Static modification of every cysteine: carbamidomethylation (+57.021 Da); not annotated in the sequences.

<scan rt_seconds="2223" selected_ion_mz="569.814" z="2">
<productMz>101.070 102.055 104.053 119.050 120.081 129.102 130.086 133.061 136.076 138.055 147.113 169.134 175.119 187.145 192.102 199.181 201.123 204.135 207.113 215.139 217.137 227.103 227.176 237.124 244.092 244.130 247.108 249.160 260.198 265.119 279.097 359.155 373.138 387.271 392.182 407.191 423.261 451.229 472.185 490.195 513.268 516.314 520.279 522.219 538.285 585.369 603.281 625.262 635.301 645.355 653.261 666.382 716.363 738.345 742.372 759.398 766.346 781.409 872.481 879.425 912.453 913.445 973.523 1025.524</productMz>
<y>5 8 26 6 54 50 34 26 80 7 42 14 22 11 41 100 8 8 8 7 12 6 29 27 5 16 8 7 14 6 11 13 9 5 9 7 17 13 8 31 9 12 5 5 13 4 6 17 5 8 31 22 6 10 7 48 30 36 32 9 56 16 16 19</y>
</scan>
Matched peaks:
ion	m/z
y1 +K	147.11
y2 +I	260.20
y3 +Y	423.26
y4 +D	538.29
y5 +K	666.38
y6 +D	781.41
y7 +M	912.45
y8 +L	1025.52
y8^2	513.27
b2 +LL	227.18
b6	716.36
b7 +Y	879.43
y1-18	129.10
y1-17	130.09
y4-18	520.28
a2	199.18
internal-DK	244.13
internal-DY	279.10
internal-DKD	359.16
internal-DYI	392.18
internal-KDY	407.19
internal-MDKD	490.20
internal-DKDY	522.22
imm M	104.05
imm Y	136.08
Best match: LLMDKDYIK
Probability: 99%
Alternative assignments: -
Modifications: none
Share of listed intensity explained: 53%
Neutral mass: 1137.613 Da

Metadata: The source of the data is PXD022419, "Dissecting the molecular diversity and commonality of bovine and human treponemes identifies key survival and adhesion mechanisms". Sample details: organism: Treponema pedis; material: cell pellet. Peptides were generated by digestion with trypsin. Run on Q Exactive.